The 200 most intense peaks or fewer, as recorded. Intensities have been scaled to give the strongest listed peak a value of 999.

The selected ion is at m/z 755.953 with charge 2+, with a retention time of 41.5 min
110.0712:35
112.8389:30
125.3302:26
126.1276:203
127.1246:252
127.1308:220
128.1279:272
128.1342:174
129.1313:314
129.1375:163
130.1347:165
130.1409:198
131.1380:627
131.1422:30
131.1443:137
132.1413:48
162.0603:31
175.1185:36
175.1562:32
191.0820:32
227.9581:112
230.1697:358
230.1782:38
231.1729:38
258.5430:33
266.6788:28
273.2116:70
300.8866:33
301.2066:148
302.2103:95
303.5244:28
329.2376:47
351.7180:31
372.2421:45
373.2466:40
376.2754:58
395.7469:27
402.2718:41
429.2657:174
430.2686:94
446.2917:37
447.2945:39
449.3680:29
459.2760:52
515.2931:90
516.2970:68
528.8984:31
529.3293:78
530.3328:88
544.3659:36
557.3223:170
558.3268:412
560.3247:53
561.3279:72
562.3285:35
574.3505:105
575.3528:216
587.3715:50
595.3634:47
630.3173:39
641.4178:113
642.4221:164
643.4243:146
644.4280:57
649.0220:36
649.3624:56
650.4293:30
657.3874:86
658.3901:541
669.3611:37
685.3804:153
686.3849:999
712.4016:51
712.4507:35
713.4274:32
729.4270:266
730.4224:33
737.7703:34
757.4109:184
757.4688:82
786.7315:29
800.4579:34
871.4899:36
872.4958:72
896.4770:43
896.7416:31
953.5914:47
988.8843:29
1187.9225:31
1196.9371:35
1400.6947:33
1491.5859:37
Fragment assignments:
376.2754	y1 +K[+229.1629]
544.3659	y3 +PA
641.4178	y4 +P
712.4507	y5 +A
301.2066	b1 +[+229.1629]-A
372.2421	b2 +A
459.2760	b3 +S
560.3247	b4 +T
561.3279	y10-H2O^2+
273.2116	a1
230.1697	intact tag
126.1276	tag reporter
127.1246	tag reporter
127.1308	tag reporter
128.1279	tag reporter
128.1342	tag reporter
129.1313	tag reporter
129.1375	tag reporter
130.1347	tag reporter
130.1409	tag reporter
131.1380	tag reporter
131.1422	tag reporter
131.1443	tag reporter
132.1413	tag reporter isotope
231.1729	intact tag isotope
Call: [+229.1629]-AASTPAAAPPAK[+229.1629]
Assignment confidence: 90%
Elemental formula: C62[13C]8H117N15[15N]2O19
Intensity explained: 39%
Bond coverage: 8 of 11
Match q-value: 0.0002
Protein's organism: Drosophila melanogaster
Residues the ladder does not order: P5-A7, P10-A11

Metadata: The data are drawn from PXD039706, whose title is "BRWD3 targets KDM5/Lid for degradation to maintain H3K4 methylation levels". The material is from Drosophila melanogaster. Recorded for this sample: material: embryos; time: 18-24 h after egg laying; extract: anti-HA immunoprecipitation; mixed conditions: BRWD3-HA IP and Oregon-R control IP, 3 replicates each. Protein cleavage by trypsin. Precursors were fragmented using HCD; instrument: Orbitrap Fusion.